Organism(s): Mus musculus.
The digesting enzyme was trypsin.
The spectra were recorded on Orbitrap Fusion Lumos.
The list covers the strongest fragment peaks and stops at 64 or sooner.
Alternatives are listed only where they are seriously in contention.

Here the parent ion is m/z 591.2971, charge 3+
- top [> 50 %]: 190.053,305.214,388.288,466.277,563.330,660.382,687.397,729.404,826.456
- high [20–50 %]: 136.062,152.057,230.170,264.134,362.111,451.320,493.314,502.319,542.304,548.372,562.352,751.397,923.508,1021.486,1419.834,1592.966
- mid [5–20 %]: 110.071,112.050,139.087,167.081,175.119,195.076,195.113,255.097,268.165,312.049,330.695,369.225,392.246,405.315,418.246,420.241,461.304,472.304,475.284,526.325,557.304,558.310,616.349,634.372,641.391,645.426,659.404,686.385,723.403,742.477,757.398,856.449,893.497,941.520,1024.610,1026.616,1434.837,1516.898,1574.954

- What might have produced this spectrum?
  [Acetyl]-M[Oxidation]EK[TMTpro]PPS[Phospho]PPPPPR
Match probability: 99%

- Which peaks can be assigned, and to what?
  y1 175.119
y3 369.225
y4 466.277
y5 563.330
y6 660.382
y6++ 330.695
y9 1021.486
b1 190.053
b3 751.397
y7-H3PO4 729.404
y8-H3PO4 826.456
y9-H3PO4 923.508
b2-CH4SO 255.097
b3-CH4SO 687.397
a3 723.403
int PPS[Phospho] 362.111
int EK[TMTpro]P-H2O 641.391
int EK[TMTpro]P 659.404
whole tag 305.214